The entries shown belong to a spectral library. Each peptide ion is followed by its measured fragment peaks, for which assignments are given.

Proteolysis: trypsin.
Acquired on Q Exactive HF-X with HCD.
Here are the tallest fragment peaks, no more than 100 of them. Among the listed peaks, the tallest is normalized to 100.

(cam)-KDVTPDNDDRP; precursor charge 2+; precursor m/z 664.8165
(104.176, 11)
(120.286, 11)
(129.104, 28)
(136.064, 19)
(141.104, 62)
(143.120, 18)
(147.115, 18)
(185.131, 12)
(186.126, 51) b1
(207.161, 13)
(216.853, 37)
(216.874, 13)
(248.165, 25)
(272.176, 30) y2
(284.126, 14) b2-NH3
(300.937, 74)
(301.153, 32) b2
(304.164, 13)
(387.205, 26) y3
(400.223, 23) b3
(417.820, 36)
(501.269, 17) b4
(579.278, 28)
(589.022, 11)
(607.290, 13) b10++
(616.279, 32) y5
(655.816, 17) prec-H2O++
(656.298, 13) prec-NH3++
(656.806, 19) prec-NH3++ M+1
(662.966, 13)
(748.853, 12)
(755.394, 26)
(756.395, 29)
(828.361, 100) y7
(929.415, 62) y8
(942.429, 15) b8
(1028.466, 51) y9
(1143.504, 62) y10
Probability: 85%
Also possible: K(cam)DVTPDNDDRP (confidence 5%)

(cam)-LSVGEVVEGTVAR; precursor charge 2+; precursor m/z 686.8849
(102.056, 3) immonium E
(104.054, 5)
(120.082, 100)
(129.104, 10)
(136.077, 6)
(143.120, 65) a1
(147.114, 6)
(171.115, 15) b1
(173.132, 4)
(175.121, 19) y1
(177.104, 12)
(185.167, 4)
(186.090, 8)
(200.142, 10)
(201.125, 4)
(205.100, 10)
(212.142, 4)
(213.126, 12)
(213.162, 5)
(215.141, 3)
(228.137, 8)
(230.153, 10) a2
(240.137, 31) b2-H2O
(243.112, 11)
(249.126, 13)
(258.148, 17) b2
(273.163, 4)
(277.121, 11)
(286.143, 5) internal VGE
(300.923, 6)
(315.169, 5)
(317.130, 3)
(318.185, 10)
(328.200, 4) y3-NH3
(331.237, 12)
(334.143, 6)
(338.186, 5)
(339.210, 13) b3-H2O
(354.144, 4)
(356.196, 14)
(385.205, 3)
(420.237, 3)
(428.255, 7)
(448.229, 3)
(452.261, 4)
(469.285, 5)
(472.271, 3)
(472.774, 3)
(501.345, 4)
(503.301, 10) y5
(523.293, 5)
(531.300, 3)
(540.319, 3)
(543.284, 6) b5
(548.326, 23)
(549.329, 32)
(583.286, 3)
(601.299, 3)
(632.345, 10) y6
(669.411, 5)
(680.367, 6)
(681.369, 14)
(728.367, 3)
(728.874, 5)
(729.376, 6)
(731.412, 18) y7
(785.414, 5)
(785.917, 6)
(805.396, 3)
(809.431, 4)
(810.420, 4)
(811.440, 5)
(820.932, 3)
(830.486, 13) y8
(865.449, 4)
(866.451, 10)
(867.454, 12)
(877.966, 5)
(878.464, 8)
(902.425, 3)
(922.472, 11)
(923.474, 30)
(924.476, 53)
(943.478, 3)
(943.979, 9)
(959.524, 5) y9
(979.493, 5)
(1016.549, 43) y10
(1030.546, 3)
(1035.509, 4)
(1052.523, 8)
(1053.519, 21)
(1054.521, 30)
(1115.620, 25) y11
(1144.550, 3)
(1201.584, 4)
(1202.650, 15) y12
(1257.609, 3)
(1258.617, 14)
(1259.602, 4)
Probability: 85%

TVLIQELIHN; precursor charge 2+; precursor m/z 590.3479
(101.073, 8) immonium Q
(104.054, 3)
(110.073, 13) immonium H
(120.083, 12)
(128.109, 3)
(129.104, 5)
(130.088, 2)
(133.063, 2) y1
(136.078, 3)
(138.068, 2)
(147.115, 3)
(156.078, 2)
(159.094, 4)
(169.136, 16)
(173.131, 100) a2
(175.122, 3)
(185.167, 2) internal VL-CO
(186.126, 2)
(187.146, 2)
(197.131, 2)
(199.183, 28) internal LI-CO
(201.126, 77) b2
(213.163, 3) internal VL
(215.141, 3) internal EL-CO
(216.101, 4)
(216.820, 1)
(217.140, 20)
(227.178, 10) internal LI
(232.144, 2)
(242.154, 4) internal IQ
(243.137, 3) internal EL
(244.169, 3)
(245.134, 7)
(251.153, 6) internal IH
(252.111, 4) y2-H2O
(253.096, 2) y2-NH3
(258.112, 3) internal QE
(269.189, 3)
(270.123, 44) y2
(296.200, 2) b3-H2O
(300.937, 3)
(314.211, 30) b3
(335.151, 2)
(355.240, 3) internal LIQ
(356.176, 2)
(364.237, 2) internal LIH
(368.197, 3) y6-H2O++
(371.197, 6) internal IQE
(377.203, 3) y6++
(383.207, 11) y3
(399.303, 2) a4
(401.174, 1)
(416.242, 3)
(422.695, 2)
(427.300, 2) b4
(432.261, 2)
(433.745, 2) y7++
(458.687, 2)
(466.272, 1)
(467.262, 2)
(471.261, 4)
(484.283, 11) internal LIQE
(489.773, 2)
(493.284, 2) internal ELIH
(496.296, 7) y4
(503.301, 2)
(564.300, 3)
(569.371, 2)
(576.321, 2)
(597.369, 8)
(603.333, 2)
(604.316, 3)
(607.327, 4) y5-H2O
(611.230, 2)
(621.340, 4)
(621.812, 2)
(625.337, 10) y5
(649.361, 1)
(691.364, 17)
(696.319, 2)
(707.839, 6)
(710.457, 3)
(718.360, 2)
(724.314, 5)
(734.431, 4)
(735.388, 8) y6-H2O
(736.373, 18) y6-NH3
(753.399, 18) y6
(764.380, 8)
(767.471, 2)
(804.450, 13)
(829.895, 4)
(831.463, 3)
(847.510, 4)
(849.471, 2)
(866.485, 19) y7
(941.512, 6)
(961.546, 2)
(962.540, 2) y8-NH3
(979.570, 21) y8
Probability: 99%